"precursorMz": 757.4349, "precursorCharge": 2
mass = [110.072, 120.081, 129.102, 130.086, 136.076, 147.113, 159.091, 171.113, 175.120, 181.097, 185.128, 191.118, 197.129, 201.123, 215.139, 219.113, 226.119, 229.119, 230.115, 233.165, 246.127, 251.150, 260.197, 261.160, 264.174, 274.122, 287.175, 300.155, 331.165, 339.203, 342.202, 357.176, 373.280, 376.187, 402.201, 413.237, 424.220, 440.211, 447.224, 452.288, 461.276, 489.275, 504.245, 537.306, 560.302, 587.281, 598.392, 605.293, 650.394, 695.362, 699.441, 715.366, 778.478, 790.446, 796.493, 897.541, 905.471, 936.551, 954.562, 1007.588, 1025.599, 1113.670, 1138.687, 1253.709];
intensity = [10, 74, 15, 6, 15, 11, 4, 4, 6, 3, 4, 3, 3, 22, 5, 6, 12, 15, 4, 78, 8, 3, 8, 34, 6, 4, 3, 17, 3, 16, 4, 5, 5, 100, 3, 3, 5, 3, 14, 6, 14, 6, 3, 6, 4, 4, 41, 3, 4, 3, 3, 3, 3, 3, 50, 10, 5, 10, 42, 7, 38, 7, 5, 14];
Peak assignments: 147.113: y1, 260.197: y2, 373.280: y3, 598.392: y5, 699.441: y6, 796.493: y7, 897.541: y8, 954.562: y9, 1025.599: y10, 1138.687: y11, 1253.709: y12, 261.160: b2, 376.187: b3, 489.275: b4, 129.102: y1-H2O, 130.086: y1-NH3, 778.478: y7-H2O, 936.551: y9-H2O, 1007.588: y10-H2O, 233.165: a2, 461.276: a4, 185.128: internal IA, 201.123: internal ID-CO, 226.119: internal PQ, 229.119: internal ID, 230.115: internal AGT, 300.155: internal DIA, 339.203: internal PQI, 342.202: internal IDI, 357.176: internal DIAG, 413.237: internal IDIA, 424.220: internal PTPQ, 452.288: internal PQIL, 537.306: internal PTPQI, 120.081: imm F
Top candidate: FIDIAGTPTPQILK (confidence 0.99)
Calculated mass: 1512.8552 Da
Precursor mass error: +0.0 ppm
Explained intensity: 82%
Species: Nematostella vectensis

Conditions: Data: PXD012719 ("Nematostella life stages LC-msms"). Taxonomy: Nematostella vectensis. Enzyme used for proteolysis: trypsin. Setup: Q Exactive, HCD.